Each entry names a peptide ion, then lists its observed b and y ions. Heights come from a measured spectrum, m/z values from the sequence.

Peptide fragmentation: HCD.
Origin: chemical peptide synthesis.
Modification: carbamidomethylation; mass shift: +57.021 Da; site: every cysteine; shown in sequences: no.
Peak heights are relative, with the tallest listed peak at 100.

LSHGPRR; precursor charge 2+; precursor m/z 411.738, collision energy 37
175.119 100 y1
201.123 11 b2
243.151 6 y4(2+)
311.680 57 y5(2+)
338.182 13 b3
355.196 44 y6(2+)
395.204 4 b4
428.273 6 y3
485.294 27 y4
622.353 4 y5
648.358 11 b6
709.385 3 y6

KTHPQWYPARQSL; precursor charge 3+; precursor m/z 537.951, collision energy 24
110.071 1 Imm-H
132.102 2 y1
219.134 1 y2
230.150 1 b2
232.634 1 b4(2+)
296.664 4 b5(2+)
336.195 33 y6(2+)
367.209 13 b3
389.703 12 b6(2+)
417.727 6 y7(2+)
471.235 52 b7(2+)
503.294 1 y4
510.767 1 y8(2+)
519.761 2 b8(2+)
574.331 5 y5
592.320 5 b5
623.322 22 y10(2+)
633.331 1 b10(2+)
671.383 100 y6
691.852 1 y11(2+)
697.360 1 b11(2+)
740.876 3 b12(2+)
742.376 2 y12(2+)
778.399 8 b6
834.447 7 y7
941.463 7 b7
1020.526 5 y8

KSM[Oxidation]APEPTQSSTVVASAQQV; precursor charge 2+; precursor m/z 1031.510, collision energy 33
118.086 11 y1
216.134 5 b2
246.145 85 y2
363.170 14 b3
374.203 34 y3
434.207 45 b4
445.241 9 y4
531.260 3 b5
532.273 8 y5
537.250 49 b10(2+)
603.310 20 y6
631.290 23 b12(2+)
660.302 100 b6
680.824 39 b13(2+)
702.378 10 y7
730.359 32 b14(2+)
765.877 20 b15(2+)
809.393 11 b16(2+)
858.403 19 b8
972.970 6 b19(2+)
986.461 25 b9
1073.493 14 b10
1160.525 7 b11
1261.573 16 b12
1360.641 32 b13
1459.710 18 b14
1530.747 9 b15
1531.760 4 y15

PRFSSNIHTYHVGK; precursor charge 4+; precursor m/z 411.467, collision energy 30
147.113 57 y1
201.118 9 b3(2+)
204.134 71 y2
220.634 11 y4(2+)
244.634 14 b4(2+)
254.161 19 b2
281.149 18 y7(3+)
303.203 51 y3
318.843 11 y8(3+)
345.172 11 b6(2+)
352.690 11 y6(2+)
421.219 49 y7(2+)
440.262 16 y4
470.243 26 b8(2+)
477.761 8 y8(2+)
488.262 22 b4
520.767 24 b9(2+)
575.294 28 b5
578.299 10 y10(2+)
602.299 15 b10(2+)
603.325 16 y5
670.828 14 b11(2+)
689.337 100 b6
704.373 20 y6
802.421 19 b7

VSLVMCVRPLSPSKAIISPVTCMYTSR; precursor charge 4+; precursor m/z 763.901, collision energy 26
175.119 12 y1
187.108 56 b2
262.151 5 y2
300.192 47 b3
363.199 18 y3
399.260 23 b4
409.170 18 y6(2+)
459.694 25 y7(2+)
526.262 38 y4
557.755 34 y9(2+)
601.271 11 y10(2+)
618.023 6 b17(3+)
647.034 6 b18(3+)
657.302 39 y5
679.385 14 b19(3+)
690.331 7 b6
714.355 12 y12(2+)
749.873 8 y13(2+)
755.401 45 y20(3+)
777.928 7 b14(2+)
788.424 12 y21(3+)
817.333 45 y6
841.768 31 y22(3+)
857.437 12 y15(2+)
885.448 100 y23(3+)
918.471 67 y24(3+)
945.501 10 b8
956.165 54 y25(3+)
970.047 13 b18(2+)
985.176 60 y26(3+)
1054.548 13 y19(2+)
1068.108 18 b20(2+)
1114.502 65 y9
1201.534 53 y10
1314.618 26 y11

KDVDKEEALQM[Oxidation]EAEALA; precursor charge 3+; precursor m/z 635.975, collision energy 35
203.139 80 y2
244.129 25 b2
343.198 25 b3
458.225 37 b4
514.767 16 b9(2+)
578.796 49 b10(2+)
586.320 15 b5
652.314 45 b11(2+)
715.362 12 b6
716.835 100 b12(2+)
752.353 64 b13(2+)
816.875 59 b14(2+)
844.405 25 b7
852.393 18 b15(2+)
915.442 28 b8
1028.526 35 b9
1156.584 18 b10

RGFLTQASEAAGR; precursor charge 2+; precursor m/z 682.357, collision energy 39
175.119 100 y1
214.130 7 b2
232.140 18 y2
303.178 15 y3
331.167 1 y7(2+)
352.198 6 b6(2+)
361.198 9 b3
374.215 86 y4
387.716 18 b7(2+)
431.233 7 b8(2+)
474.282 17 b4
495.754 2 b9(2+)
503.257 10 y5
575.330 21 b5
590.289 24 y6
595.302 1 b12(2+)
661.326 41 y7
703.389 29 b6
774.426 23 b7
789.385 25 y8
861.458 18 b8
890.433 45 y9
990.500 55 b9
1003.517 23 y10
1061.537 22 b10
1132.575 13 b11
1150.585 17 y11
1189.596 18 b12
1207.607 52 y12

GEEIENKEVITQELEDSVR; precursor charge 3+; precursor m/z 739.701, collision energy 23
175.119 14 y1
187.071 20 b2
274.187 7 y2
316.114 25 b3
359.690 3 y6(2+)
361.219 18 y3
424.211 2 y7(2+)
429.198 10 b4
465.214 8 b8(2+)
476.246 43 y4
488.241 19 y8(2+)
514.748 23 b9(2+)
538.765 53 y9(2+)
558.241 9 b5
571.290 27 b10(2+)
595.307 21 y10(2+)
605.289 86 y5
621.814 40 b11(2+)
672.284 2 b6
685.844 18 b12(2+)
718.373 97 y6
750.365 63 b13(2+)
800.378 2 b7
806.907 11 b14(2+)
830.431 14 y14(2+)
847.416 100 y7
871.428 6 b15(2+)
894.952 26 y15(2+)
929.421 23 b8
951.494 17 y16(2+)
972.458 2 b17(2+)
975.474 54 y8
1016.016 13 y17(2+)
1028.490 87 b9
1076.522 63 y9
1141.573 70 b10
1189.606 9 y10
1242.621 12 b11

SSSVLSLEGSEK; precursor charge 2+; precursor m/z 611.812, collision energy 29
147.113 3 y1
175.071 14 b2
262.103 12 b3
276.155 3 y2
361.172 12 b4
363.187 6 y3
375.187 1 y7(2+)
420.209 20 y4
431.729 4 y8(2+)
474.256 4 b5
481.264 1 y9(2+)
549.251 19 y5
561.288 1 b6
662.336 22 y6
749.368 98 y7
862.452 100 y8
961.520 17 y9
1048.552 23 y10
1135.584 1 y11

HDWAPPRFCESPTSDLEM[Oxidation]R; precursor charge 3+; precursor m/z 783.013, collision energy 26
175.119 6 y1
253.093 100 b2
322.154 10 y2
439.172 28 b3
482.724 6 y8(2+)
510.210 46 b4
526.240 2 y9(2+)
564.281 12 y4
648.783 7 b10(2+)
679.308 1 y5
692.299 7 b11(2+)
766.340 5 y6
791.349 4 b13(2+)
870.888 5 y14(2+)
892.378 13 b15(2+)
919.414 86 y15(2+)
948.920 2 b16(2+)
954.933 45 y16(2+)
964.440 8 y8
1013.442 8 b17(2+)
1047.972 96 y17(2+)
1051.472 4 y9
1105.486 44 y18(2+)